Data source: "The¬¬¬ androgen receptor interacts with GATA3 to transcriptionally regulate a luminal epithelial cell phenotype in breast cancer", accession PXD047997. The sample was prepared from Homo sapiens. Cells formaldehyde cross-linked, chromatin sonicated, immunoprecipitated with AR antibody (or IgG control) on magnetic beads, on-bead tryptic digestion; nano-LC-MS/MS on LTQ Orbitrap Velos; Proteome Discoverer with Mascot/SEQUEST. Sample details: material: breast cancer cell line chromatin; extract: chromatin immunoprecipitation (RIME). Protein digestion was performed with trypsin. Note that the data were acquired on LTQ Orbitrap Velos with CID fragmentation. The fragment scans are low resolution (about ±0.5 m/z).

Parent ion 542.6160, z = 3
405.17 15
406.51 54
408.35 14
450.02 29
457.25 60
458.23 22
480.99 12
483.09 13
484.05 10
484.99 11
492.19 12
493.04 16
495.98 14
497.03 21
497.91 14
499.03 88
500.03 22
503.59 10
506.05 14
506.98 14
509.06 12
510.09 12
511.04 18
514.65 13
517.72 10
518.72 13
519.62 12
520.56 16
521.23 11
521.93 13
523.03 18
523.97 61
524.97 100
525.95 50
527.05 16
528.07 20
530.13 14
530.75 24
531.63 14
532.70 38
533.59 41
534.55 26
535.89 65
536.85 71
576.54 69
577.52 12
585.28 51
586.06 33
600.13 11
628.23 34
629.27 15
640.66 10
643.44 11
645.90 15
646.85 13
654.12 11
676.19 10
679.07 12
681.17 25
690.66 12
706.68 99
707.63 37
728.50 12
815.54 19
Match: RNSSSPVSPASVPGQR
Estimated probability: 0.90
Chemical formula: C66H112N24O24; Calculated monoisotopic mass: 1624.8281 Da; Precursor error: -1.2 ppm; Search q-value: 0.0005; Protein match: Probable E3 ubiquitin-protein ligase IRF2BPL (IRF2BPL, Q9H1B7)
Explained peaks: 536.85 = precursor-H2O+++; 535.89 = b11++; 457.25 = y4+; 406.51 = y8++; 585.28 = b12++; 450.02 = y9++; 458.23 = y4+ 13C; 815.54 = b8+; 408.35 = b8++; 728.50 = b7+; 643.44 = y6+